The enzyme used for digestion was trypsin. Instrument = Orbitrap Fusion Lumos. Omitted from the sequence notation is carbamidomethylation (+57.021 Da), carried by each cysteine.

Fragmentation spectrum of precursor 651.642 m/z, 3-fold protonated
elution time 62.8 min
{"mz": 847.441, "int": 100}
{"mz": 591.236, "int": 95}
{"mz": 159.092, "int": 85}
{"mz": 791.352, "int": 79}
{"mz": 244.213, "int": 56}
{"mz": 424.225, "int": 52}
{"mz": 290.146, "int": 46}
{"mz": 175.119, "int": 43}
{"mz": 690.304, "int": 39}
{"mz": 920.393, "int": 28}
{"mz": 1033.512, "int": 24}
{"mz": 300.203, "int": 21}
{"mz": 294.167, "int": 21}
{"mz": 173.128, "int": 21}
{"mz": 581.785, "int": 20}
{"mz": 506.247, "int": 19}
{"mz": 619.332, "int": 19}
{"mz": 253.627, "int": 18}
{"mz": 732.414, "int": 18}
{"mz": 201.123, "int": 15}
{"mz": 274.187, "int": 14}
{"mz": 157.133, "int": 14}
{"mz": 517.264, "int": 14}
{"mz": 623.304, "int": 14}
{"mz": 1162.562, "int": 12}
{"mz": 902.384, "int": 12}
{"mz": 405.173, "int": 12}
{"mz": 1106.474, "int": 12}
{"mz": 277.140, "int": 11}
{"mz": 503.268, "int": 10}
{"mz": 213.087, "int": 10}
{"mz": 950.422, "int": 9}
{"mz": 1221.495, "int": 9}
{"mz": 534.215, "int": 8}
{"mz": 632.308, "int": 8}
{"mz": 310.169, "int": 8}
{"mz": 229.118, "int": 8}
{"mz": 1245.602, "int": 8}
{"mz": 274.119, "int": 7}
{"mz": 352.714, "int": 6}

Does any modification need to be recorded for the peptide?
No, there is none to report.

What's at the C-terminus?
It is arginine (R).

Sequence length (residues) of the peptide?
It contains 16 residues.

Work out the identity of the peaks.
imm. W 159.09 | internal-TV-CO 173.13 | y1 175.12 | internal-TV 201.12 | internal-PD 213.09 | internal-DL 229.12 | b4++ 253.63 | b2-NH3 277.14 | y2 290.15 | b2 294.17 | b5++ 310.17 | y3 405.17 | b7++ 424.23 | b4 506.25 | b8++ 517.26 | y4 534.22 | b9++ 581.79 | y5 591.24 | b5 619.33 | b10-H2O++ 623.30 | b10++ 632.31 | y6 690.30 | b6 732.41 | y7 791.35 | b7 847.44 | y8-H2O 902.38 | y8 920.39 | b8 1033.51 | y9 1106.47 | b9 1162.56 | y10 1221.50 | b10-H2O 1245.60

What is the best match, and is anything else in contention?
HRPDLLDWETVGEDDR (0.99)

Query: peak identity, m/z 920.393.
That's y8 at m/z 920.393, in other words the last 8 residues (ETVGEDDR), charge 1+.

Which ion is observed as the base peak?
m/z 847.441 corresponds to b7, i.e. the first 7 residues (HRPDLLD), charge 1+.

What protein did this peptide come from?
Calponin homology domain protein, putative (EHI_199000, C4LWU6), residues 166 to 181; number of other genes with the same peptide: 1.